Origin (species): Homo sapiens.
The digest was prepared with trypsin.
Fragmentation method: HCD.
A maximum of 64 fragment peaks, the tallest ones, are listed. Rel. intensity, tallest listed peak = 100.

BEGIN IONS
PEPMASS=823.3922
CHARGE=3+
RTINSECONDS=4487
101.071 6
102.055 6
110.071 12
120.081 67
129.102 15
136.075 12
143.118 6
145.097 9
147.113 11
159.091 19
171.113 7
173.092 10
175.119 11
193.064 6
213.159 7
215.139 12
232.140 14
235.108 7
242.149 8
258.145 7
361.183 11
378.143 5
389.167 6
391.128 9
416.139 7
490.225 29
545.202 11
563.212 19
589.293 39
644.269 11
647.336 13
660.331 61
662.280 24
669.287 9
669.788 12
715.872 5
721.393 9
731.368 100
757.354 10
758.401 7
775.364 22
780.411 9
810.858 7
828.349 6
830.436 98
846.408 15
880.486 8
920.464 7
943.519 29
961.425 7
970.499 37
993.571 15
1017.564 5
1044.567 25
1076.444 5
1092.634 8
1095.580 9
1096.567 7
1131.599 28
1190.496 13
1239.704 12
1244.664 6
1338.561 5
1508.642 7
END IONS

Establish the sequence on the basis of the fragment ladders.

The uncharged mass of the precursor at m/z 823.3922 (3+) is 2467.155 Da.

With water plus a proton (19.018) as the starting point, the y ladder from the C-terminus reads:
y1 175.119: +156.101 = R
y2 232.140: +57.021 = G
y3 361.183: +129.043 = E
y4 490.225: +129.042 = E
y5 589.293: +99.068 = V
y6 660.331: +71.038 = A
y7 731.368: +71.037 = A
y8 830.436: +99.068 = V
y9 943.519: +113.083 = L/I
y10 1044.567: +101.048 = T
y11 1131.599: +87.032 = S
From the last y ion to the whole peptide (MH+): 1336.56 = residues not identified by this step

The b series is read from the N-terminus and starts from a proton (1.007):
b? 563.212: +562.205 = residues not identified by this step
b? 662.280: +99.068 = V
b? 775.364: +113.084 = L/I
b? 846.408: +71.044 = A
b? 961.425: +115.017 = D
b? 1190.496: +229.071 = a mass that would fit D + N

From b 1190.496, y 1131.599 and the neutral mass: 147.07 = F

These singly charged ions give only part of the sequence: [gap 562.205]VLAD[gap 229.071]FSTLVAAVEEGR. I and L are not distinguished.

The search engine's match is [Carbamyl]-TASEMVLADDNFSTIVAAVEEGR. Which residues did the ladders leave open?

562.205 = [Carbamyl]-TASEM (calculated 562.206)
229.071 = DN (calculated 229.070)
Peptide mass: 2467.154 Da (calculated).

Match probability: 99%
Marked peaks:
ion	m/z
Imm-E	102.06
Imm-F	120.08
internal VA-CO	143.12
internal VA	171.11
y1	175.12
internal VL	213.16
internal TI	215.14
y2	232.14
internal FS	235.11
internal VAA	242.15
y3	361.18
internal ADDN	416.14
y4	490.23
b5-H2O	545.20
b5	563.21
y5	589.29
b6-H2O	644.27
y6	660.33
b6	662.28
y7	731.37
b7-H2O	757.35
b7	775.36
y8	830.44
b8	846.41
y9	943.52
b9	961.43
y10	1044.57
y11	1131.60
b11	1190.50